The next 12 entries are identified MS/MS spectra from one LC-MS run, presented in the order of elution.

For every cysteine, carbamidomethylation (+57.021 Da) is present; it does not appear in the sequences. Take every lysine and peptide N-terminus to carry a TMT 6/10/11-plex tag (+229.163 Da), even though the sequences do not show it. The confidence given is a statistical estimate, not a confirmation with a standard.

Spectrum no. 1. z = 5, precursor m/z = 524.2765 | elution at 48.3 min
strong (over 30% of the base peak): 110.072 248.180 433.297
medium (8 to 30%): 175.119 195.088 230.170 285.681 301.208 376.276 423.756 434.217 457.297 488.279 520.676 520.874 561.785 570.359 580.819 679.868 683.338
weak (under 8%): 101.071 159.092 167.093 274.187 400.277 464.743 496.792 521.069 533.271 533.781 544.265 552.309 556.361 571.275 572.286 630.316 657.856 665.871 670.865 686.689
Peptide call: DSGKEQGPTHGHGWDHGK
Assignment confidence: 99%
Elemental formula: C105[13C]12H176N31[15N]3O34
Identified fragments: 101.071 Q immonium | 110.072 H immonium | 159.092 W immonium | 167.093 int(HG-CO) | 195.088 int(HG) | 230.170 whole tag | 285.681 y3(2+) | 376.276 y1 | 423.756 b4(2+) | 433.297 y2 | 464.743 y6(2+) | 488.279 b5(2+) | 520.676 prec-H2O(5+) | 520.874 prec-NH3(5+) | 533.271 y7(2+) | 552.309 b6(2+) | 561.785 y8(2+) | 570.359 y3 | 580.819 b7(2+) | 630.316 y9(2+) | 670.865 b9-H2O(2+) | 679.868 b9(2+) | 683.338 b15(3+)

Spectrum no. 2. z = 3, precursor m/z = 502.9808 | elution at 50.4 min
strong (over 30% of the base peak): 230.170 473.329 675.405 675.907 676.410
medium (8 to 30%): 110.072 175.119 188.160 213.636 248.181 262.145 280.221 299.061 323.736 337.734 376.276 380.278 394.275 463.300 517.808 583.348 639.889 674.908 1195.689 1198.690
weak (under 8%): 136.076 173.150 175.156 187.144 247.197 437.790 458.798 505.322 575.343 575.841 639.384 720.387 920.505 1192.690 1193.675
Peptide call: KSLSCPK
Assignment confidence: 99%
Elemental formula: C58[13C]12H122N13[15N]3O17S
Identified fragments: 230.170 whole tag | 337.734 b2(2+) | 376.276 y1 | 394.275 b3(2+) | 437.790 b4(2+) | 473.329 y2 | 517.808 b5(2+) | 720.387 y4 | 920.505 y6

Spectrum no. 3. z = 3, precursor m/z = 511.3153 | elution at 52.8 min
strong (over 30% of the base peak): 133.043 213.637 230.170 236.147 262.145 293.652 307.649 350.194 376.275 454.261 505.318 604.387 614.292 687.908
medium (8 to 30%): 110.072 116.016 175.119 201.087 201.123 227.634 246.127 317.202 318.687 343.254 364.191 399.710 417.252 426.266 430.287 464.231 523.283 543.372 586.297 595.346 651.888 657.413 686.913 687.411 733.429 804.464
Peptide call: LSINTQNKR
Assignment confidence: 90%
Elemental formula: C60[13C]8H120N18[15N]2O19 | Source protein: Complement C3 (C3, Q2UVX4)
Identified fragments: 175.119 y1 | 230.170 whole tag | 343.254 b1 | 430.287 b2 | 505.318 prec-H2O(3+) | 543.372 b3 | 595.346 y8(2+) | 657.413 b4
Probably co-isolated: SHCIAEVEK (3+), giving 376.275 y1 | 454.261 b2 | 604.387 y3 | 614.292 b3 | 733.429 y4 | 804.464 y5

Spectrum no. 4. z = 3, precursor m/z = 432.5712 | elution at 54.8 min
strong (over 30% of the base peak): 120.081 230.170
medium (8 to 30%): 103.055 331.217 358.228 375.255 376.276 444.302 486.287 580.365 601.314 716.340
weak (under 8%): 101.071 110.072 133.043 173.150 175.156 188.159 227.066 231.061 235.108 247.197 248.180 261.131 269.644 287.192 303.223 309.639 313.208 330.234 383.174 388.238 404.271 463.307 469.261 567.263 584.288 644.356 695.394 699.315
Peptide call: QQDDFGK
Assignment confidence: 98%
Elemental formula: C51[13C]8H92N12[15N]2O18 | Source protein: Serotransferrin (TF, Q29443)
Identified fragments: 101.071 Q immonium | 120.081 F immonium | 230.170 whole tag | 231.061 int(DD) | 330.234 a1 | 358.228 b1 | 376.276 y1 | 469.261 b2-NH3 | 486.287 b2 | 580.365 y3 | 584.288 b3-NH3 | 601.314 b3 | 695.394 y4 | 699.315 b4-NH3 | 716.340 b4

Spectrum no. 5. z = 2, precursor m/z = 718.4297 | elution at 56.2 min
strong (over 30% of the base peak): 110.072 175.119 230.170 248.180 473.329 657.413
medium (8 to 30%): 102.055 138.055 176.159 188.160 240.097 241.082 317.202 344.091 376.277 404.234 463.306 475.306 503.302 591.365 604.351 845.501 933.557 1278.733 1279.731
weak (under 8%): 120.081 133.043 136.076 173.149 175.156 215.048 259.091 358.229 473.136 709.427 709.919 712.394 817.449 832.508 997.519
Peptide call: SSVTLQGASK
Assignment confidence: 99%
Elemental formula: C56[13C]8H112N14[15N]2O20 | Source protein: Apolipoprotein B (APOB, E1BNR0)
Identified fragments: 230.170 whole tag | 317.202 b1 | 376.277 y1 | 404.234 b2 | 463.306 y2 | 475.306 a3 | 503.302 b3 | 591.365 y4 | 604.351 b4 | 709.427 prec-H2O(2+) | 709.919 prec-NH3(2+) | 832.508 y6 | 845.501 b6 | 933.557 y7

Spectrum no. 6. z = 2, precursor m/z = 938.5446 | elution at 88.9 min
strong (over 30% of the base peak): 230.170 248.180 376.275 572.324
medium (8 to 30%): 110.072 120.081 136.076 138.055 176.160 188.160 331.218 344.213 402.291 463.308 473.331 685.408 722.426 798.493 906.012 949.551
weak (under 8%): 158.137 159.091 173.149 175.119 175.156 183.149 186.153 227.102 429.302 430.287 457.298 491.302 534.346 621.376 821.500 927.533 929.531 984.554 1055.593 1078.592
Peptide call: NLDLLEGAVTSASK
Assignment confidence: 99%
Elemental formula: C76[13C]8H144N18[15N]2O27 | Source protein: Pantetheinase (VNN1, Q58CQ9)
Identified fragments: 230.170 whole tag | 344.213 b1 | 376.275 y1 | 429.302 a2 | 457.298 b2 | 463.308 y2 | 534.346 y3 | 572.324 b3 | 621.376 y4 | 685.408 b4 | 722.426 y5 | 798.493 b5 | 821.500 y6 | 927.533 b6 | 929.531 prec-H2O(2+) | 949.551 y8 | 984.554 b7 | 1055.593 b8 | 1078.592 y9

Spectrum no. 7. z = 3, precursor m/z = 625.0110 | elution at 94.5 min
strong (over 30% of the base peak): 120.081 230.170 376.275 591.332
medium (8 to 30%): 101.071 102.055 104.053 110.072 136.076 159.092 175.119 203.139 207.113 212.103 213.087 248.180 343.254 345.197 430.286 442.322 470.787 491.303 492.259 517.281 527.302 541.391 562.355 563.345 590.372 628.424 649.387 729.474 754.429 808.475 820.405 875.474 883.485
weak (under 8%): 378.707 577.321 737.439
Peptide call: APEVQLMVQSSWLR
Assignment confidence: 90%
Elemental formula: C81[13C]4H138N21[15N]O23S | Source protein: Complement component 4A (C4A, A0AAA9S3H4)
Identified fragments: 101.071 Q immonium | 102.055 E immonium | 104.053 M immonium | 159.092 W immonium | 175.119 y1 | 230.170 whole tag | 527.302 b3 | 754.429 b5 | 875.474 y7

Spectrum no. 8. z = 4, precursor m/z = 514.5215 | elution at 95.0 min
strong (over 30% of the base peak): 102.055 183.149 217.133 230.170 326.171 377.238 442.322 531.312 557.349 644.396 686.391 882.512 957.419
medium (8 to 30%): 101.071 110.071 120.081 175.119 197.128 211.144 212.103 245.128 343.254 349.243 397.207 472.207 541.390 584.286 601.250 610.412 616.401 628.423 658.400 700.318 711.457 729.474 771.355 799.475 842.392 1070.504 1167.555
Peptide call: FPGIPFPLDAAVECHR
Assignment confidence: 99%
Elemental formula: C92[13C]4H144N23[15N]O24S | Source protein: Hemopexin (HPX, Q3SZV7)
Identified fragments: 102.055 E immonium | 110.071 H immonium | 120.081 F immonium | 175.119 y1 | 183.149 int(IP-CO) | 211.144 int(IP) | 217.133 int(PF-CO) | 230.170 whole tag | 245.128 int(PF) | 326.171 int(PLD) | 349.243 a1 | 377.238 b1 | 397.207 int(PLDA) | 472.207 y3 | 531.312 b3 | 584.286 y10(2+) | 601.250 y4 | 616.401 a4 | 644.396 b4 | 700.318 y5 | 771.355 y6 | 842.392 y7 | 957.419 y8 | 1070.504 y9 | 1167.555 y10

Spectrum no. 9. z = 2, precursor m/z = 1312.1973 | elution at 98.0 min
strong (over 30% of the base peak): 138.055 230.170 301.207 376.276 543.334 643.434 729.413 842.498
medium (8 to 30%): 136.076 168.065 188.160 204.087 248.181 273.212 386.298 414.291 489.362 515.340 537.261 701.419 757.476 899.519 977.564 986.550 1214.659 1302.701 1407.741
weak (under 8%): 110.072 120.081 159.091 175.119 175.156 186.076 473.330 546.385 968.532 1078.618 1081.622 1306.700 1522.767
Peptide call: ALEWLGGICSGGSTSFNPALK
Assignment confidence: 90%
Elemental formula: C112[13C]8H189N27[15N]2O34S | Source protein: Ig-like domain-containing protein (LOC104968484, A0A3Q1M458)
Identified fragments: 120.081 F immonium | 159.091 W immonium | 230.170 whole tag | 273.212 a1 | 301.207 b1 | 376.276 y1 | 386.298 a2 | 414.291 b2 | 489.362 y2 | 515.340 a3 | 543.334 b3 | 701.419 a4 | 729.413 b4 | 842.498 b5 | 899.519 b6

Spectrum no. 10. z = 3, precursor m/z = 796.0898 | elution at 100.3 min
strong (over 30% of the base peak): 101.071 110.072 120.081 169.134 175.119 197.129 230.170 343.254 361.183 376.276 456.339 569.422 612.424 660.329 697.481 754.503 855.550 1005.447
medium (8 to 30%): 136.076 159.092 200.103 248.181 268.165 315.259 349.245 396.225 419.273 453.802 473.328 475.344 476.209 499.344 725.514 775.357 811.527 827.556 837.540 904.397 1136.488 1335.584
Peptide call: ILLQGTPVAQMTEDAIDGER
Assignment confidence: 99%
Elemental formula: C99[13C]4H173N26[15N]O35S | Source protein: Complement C3 (C3, Q2UVX4)
Identified fragments: 101.071 Q immonium | 169.134 int(PV-CO) | 175.119 y1 | 197.129 int(PV) | 200.103 int(AQ) | 230.170 whole tag | 268.165 int(PVA) | 315.259 a1 | 343.254 b1 | 361.183 y3 | 396.225 int(PVAQ) | 456.339 b2 | 476.209 y4 | 569.422 b3 | 660.329 y6 | 697.481 b4 | 754.503 b5 | 775.357 y7 | 827.556 a6 | 837.540 b6-H2O | 855.550 b6 | 904.397 y8 | 1005.447 y9 | 1136.488 y10 | 1335.584 y12

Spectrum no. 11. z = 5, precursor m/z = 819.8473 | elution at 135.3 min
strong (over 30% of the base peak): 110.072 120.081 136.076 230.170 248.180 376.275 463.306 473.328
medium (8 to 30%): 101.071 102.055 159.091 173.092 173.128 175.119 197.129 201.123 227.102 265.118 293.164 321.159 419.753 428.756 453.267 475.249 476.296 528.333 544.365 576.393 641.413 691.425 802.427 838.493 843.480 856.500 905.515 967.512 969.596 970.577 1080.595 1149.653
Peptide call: LGQLQSIITATSANAELVLETLAEM[+15.9949]DGLEDFLSK
Assignment confidence: 90%
Elemental formula: C174[13C]8H302N40[15N]2O61S | Source protein: Inter-alpha-trypsin inhibitor heavy chain 2 (ITIH2, A0AAA9RW75)
Identified fragments: 101.071 Q immonium | 102.055 E immonium | 120.081 F immonium | 173.092 int(TA) | 173.128 int(SI-CO) | 201.123 int(SI) | 230.170 whole tag | 376.275 y1 | 419.753 y5(2+) | 463.306 y2 | 528.333 b3 | 576.393 y3 | 641.413 b4 | 838.493 y5 | 856.500 b6 | 967.512 y6 | 969.596 b7 | 1080.595 y7

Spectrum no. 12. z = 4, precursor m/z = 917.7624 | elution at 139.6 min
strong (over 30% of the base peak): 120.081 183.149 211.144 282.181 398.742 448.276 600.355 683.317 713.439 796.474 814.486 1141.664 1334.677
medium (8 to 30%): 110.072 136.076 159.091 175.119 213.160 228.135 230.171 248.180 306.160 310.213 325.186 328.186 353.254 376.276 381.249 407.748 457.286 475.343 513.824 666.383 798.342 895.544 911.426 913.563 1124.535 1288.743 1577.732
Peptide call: ALADLTVLDFPIAVPLVLNEPINVIDTFEMR
Assignment confidence: 90%
Elemental formula: C167[13C]4H276N37[15N]O48S | Source protein: Apolipoprotein B (APOB, E1BNR0)
Identified fragments: 120.081 F immonium | 175.119 y1 | 183.149 int(PI-CO) | 211.144 int(PI) | 213.160 int(VL) | 228.135 int(LN) | 230.171 whole tag | 282.181 int(PIA) | 306.160 y2 | 310.213 int(VPL) | 325.186 int(PIN) | 328.186 int(VLD) | 381.249 int(PIAV) | 600.355 b4 | 666.383 int(PLVLNE) | 683.317 y5 | 713.439 b5 | 796.474 b6-H2O | 798.342 y6 | 814.486 b6 | 895.544 b7-H2O | 911.426 y7 | 913.563 b7 | 1124.535 y9 | 1141.664 b9 | 1288.743 b10 | 1334.677 y11

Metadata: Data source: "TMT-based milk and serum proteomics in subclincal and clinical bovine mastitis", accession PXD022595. Biological source: Bos taurus. Protein digestion was performed with trypsin. Acquisition was done on Q Exactive.